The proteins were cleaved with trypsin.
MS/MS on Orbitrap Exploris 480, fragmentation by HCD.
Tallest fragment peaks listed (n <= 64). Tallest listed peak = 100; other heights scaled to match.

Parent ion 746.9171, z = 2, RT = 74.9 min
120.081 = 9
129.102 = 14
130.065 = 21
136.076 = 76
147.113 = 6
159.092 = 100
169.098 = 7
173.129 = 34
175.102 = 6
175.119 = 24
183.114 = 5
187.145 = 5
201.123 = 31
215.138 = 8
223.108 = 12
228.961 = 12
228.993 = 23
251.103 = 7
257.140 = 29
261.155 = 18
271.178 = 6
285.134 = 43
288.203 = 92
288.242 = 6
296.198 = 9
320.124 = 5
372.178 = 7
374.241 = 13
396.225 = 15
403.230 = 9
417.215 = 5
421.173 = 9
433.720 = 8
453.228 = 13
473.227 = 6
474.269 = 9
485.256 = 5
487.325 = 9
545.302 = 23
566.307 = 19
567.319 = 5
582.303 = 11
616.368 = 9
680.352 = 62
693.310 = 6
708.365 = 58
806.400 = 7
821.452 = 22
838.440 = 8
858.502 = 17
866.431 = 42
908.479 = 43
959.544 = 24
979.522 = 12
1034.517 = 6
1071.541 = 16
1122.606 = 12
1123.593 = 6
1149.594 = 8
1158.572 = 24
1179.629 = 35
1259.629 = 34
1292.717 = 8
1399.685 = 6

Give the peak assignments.
  129.102 y1-18
  136.076 immonium Y
  147.113 y1
  173.129 a2
  183.114 b2-18
  201.123 b2
  261.155 y2
  296.198 b3-18
  372.178 internal LEE
  374.241 y3
  473.227 internal TLEE
  487.325 y4
  616.368 y5
  858.502 y7
  959.544 y8
  1122.606 y9
  1179.629 y10
  1292.717 y11

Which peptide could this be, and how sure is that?
LSLGYTLEEILNK
Estimated probability: 0.99